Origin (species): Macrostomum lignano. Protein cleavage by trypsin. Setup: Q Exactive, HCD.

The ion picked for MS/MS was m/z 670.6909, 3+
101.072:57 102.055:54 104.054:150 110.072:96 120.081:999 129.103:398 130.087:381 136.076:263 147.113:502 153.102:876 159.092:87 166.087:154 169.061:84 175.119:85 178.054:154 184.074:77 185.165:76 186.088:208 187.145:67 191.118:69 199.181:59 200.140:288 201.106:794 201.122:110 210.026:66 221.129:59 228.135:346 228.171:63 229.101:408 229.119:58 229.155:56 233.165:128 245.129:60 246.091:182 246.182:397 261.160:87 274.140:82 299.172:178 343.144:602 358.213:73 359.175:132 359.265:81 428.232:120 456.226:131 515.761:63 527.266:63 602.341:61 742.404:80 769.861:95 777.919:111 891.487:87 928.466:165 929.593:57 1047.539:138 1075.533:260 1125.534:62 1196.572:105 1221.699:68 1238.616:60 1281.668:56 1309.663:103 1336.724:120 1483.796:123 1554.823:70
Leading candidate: PMNLAFDEYGRPFIIVK
How sure: very high, 99%
Modifications: none | Formula: C95H144N22O24S | Monoisotopic mass: 2009.0445 Da | Error: +3.2 ppm | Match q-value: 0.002 | Neutral mass: 2009.051 Da
Marked peaks:
102.055 immonium E
104.054 immonium M
120.081 immonium F
129.103 y_1-H2O
130.087 y_1-NH3
136.076 immonium Y
147.113 y_1
200.140 internal NL-CO
201.106 a_2
228.135 internal NL
228.171 y_2-H2O
229.101 b_2
229.155 y_2-NH3
233.165 internal FI-CO
245.129 internal PF
246.091 internal MN
246.182 y_2
261.160 internal FI
299.172 internal NLA
343.144 b_3
358.213 internal PFI
359.175 internal MNL
359.265 y_3
428.232 a_4
456.226 b_4
527.266 b_5
742.404 y_12 2+
769.861 b_13 2+
777.919 y_13 2+
891.487 y_15 2+
929.593 y_8
1221.699 y_10
1336.724 y_11
1483.796 y_12
1554.823 y_13